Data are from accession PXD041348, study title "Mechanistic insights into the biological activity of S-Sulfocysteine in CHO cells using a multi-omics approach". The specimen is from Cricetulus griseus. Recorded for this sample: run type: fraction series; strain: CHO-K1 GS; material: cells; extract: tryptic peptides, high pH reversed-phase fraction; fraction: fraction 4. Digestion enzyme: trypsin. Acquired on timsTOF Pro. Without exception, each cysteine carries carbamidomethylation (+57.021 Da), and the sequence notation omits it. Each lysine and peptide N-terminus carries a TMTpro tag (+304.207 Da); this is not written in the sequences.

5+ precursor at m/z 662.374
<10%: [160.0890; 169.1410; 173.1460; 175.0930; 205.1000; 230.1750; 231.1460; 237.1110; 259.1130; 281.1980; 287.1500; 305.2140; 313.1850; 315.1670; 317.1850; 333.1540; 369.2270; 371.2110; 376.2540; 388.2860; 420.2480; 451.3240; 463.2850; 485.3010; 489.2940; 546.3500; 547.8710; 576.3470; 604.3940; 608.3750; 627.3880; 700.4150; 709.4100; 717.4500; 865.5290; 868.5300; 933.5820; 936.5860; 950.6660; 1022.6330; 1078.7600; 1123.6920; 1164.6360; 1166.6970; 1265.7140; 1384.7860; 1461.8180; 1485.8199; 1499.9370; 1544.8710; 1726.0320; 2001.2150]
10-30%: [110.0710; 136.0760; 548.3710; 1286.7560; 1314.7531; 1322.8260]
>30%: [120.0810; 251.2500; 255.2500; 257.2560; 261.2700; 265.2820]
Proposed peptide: KIGDEYFTFITECKDPK
Conf.: firm, 99%
Formula: C127[13C]28H243N25[15N]8O42S | Intensity explained: 17% | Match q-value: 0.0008 | Source protein: T-complex protein 1 subunit gamma (Cct3, G3HG83) | Protein's organism: Cricetulus griseus | Precursor neutral mass: 3306.834 Da | Stretches of unproven order: K1-E5, T8-I10, T11-D15
Fragment ions:
- imm F, 120.0810
- imm Y, 136.0760
- cleaved tag, 305.2140
- y(1), 451.3240
- y(2), 548.3710
- b(5)++, 576.3470
- a(6), 1286.7560
- b(6), 1314.7531
- b(7), 1461.8180
- y(7), 1485.8199
- b(8)-H2O, 1544.8710